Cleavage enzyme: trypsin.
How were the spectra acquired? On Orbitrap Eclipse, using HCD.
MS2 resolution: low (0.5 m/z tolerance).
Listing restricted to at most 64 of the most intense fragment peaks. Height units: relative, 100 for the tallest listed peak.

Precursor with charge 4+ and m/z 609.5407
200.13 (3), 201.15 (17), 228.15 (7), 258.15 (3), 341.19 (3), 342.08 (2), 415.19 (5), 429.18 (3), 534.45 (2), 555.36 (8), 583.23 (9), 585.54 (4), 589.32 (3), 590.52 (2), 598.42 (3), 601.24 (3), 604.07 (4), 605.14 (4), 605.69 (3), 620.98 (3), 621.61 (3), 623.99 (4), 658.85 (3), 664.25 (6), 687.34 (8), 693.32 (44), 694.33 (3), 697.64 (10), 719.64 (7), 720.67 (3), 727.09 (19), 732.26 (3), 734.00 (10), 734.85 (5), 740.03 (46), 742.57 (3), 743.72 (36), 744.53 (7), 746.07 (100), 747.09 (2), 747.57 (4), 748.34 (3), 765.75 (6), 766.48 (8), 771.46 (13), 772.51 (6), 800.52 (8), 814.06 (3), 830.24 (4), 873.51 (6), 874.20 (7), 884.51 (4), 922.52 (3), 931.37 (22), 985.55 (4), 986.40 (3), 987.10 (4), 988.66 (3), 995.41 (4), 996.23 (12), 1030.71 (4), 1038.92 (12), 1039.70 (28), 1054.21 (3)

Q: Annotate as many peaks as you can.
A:
y4	429.18
y6	771.46
y7	884.51
y8	985.55
y10²⁺	623.99
y11²⁺	697.64
y14²⁺	873.51
y15²⁺	931.37
y17²⁺	1038.92
y17³⁺	693.32
y18³⁺	727.09
y19³⁺	746.07
b2	201.15
b3	258.15
b4-H2O	341.19
y17-H2O³⁺ or y17-NH3³⁺	687.34
y19-H2O³⁺ or y19-NH3³⁺	740.03
y6 13C	772.51

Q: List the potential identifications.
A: SLGTSEDSQHFTC(+57.02)TIWRPQGK (0.99)

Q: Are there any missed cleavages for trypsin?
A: The peptide contains none.